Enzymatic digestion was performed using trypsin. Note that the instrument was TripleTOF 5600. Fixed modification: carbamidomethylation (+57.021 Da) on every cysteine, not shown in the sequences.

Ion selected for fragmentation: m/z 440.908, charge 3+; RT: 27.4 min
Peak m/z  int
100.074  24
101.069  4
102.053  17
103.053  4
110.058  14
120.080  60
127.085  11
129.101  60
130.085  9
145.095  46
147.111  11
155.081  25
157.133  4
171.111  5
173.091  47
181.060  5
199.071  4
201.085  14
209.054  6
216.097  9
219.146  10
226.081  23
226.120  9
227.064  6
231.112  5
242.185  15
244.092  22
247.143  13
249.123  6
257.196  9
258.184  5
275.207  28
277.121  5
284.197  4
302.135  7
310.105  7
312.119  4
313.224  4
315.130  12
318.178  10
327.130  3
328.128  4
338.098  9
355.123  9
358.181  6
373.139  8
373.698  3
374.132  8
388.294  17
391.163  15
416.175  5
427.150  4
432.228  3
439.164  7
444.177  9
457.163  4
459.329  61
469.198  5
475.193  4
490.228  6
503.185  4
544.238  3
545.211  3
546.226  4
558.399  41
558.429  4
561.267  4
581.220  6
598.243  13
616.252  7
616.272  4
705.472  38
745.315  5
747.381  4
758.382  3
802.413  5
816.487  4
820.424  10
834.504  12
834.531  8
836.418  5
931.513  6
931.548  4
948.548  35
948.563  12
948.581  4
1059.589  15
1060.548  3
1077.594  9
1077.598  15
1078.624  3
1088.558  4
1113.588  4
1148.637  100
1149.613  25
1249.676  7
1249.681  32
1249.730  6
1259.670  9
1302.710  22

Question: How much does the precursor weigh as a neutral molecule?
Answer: Take the m/z, subtract 1.00728, multiply what remains by 3, and you get 1319.702 Da.

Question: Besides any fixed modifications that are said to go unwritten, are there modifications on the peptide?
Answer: No modifications to list.

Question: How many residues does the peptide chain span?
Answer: It has 12 residues.

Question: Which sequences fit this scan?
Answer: ATAENEFVALKK (0.85) / TAAENEFVALKK (0.15)

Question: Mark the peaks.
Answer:
* 147.111 = y1+
* 275.207 = y2+
* 388.294 = y3+
* 459.329 = y4+
* 558.399 = y5+
* 705.472 = y6+
* 834.504 = y7+
* 948.548 = y8+
* 1077.594 = y9+
* 1148.637 = y10+
* 1249.681 = y11+
* 173.091 = b2+
* 616.252 = b6+
* 129.101 = y1-H2O+
* 130.085 = y1-NH3+
* 257.196 = y2-H2O+
* 258.184 = y2-NH3+
* 816.487 = y7-H2O+
* 931.513 = y8-NH3+
* 1059.589 = y9-H2O+
* 1060.548 = y9-NH3+
* 155.081 = b2-H2O+
* 226.120 = b3-H2O+
* 469.198 = b5-H2O+
* 598.243 = b6-H2O+
* 745.315 = b7-H2O+
* 145.095 = a2+
* 171.111 = internal VA
* 201.085 = internal AE
* 216.097 = internal EN-CO
* 226.081 = internal EN-H2O
* 242.185 = internal LK
* 244.092 = internal EN
* 247.143 = internal FV
* 249.123 = internal EF-CO
* 277.121 = internal EF
* 284.197 = internal VAL
* 302.135 = internal TAE
* 313.224 = internal ALK
* 315.130 = internal AEN
* 355.123 = internal ENE-H2O
* 373.139 = internal ENE
* 391.163 = internal NEF
* 416.175 = internal TAEN
* 490.228 = internal NEFV
* 120.080 = imm. F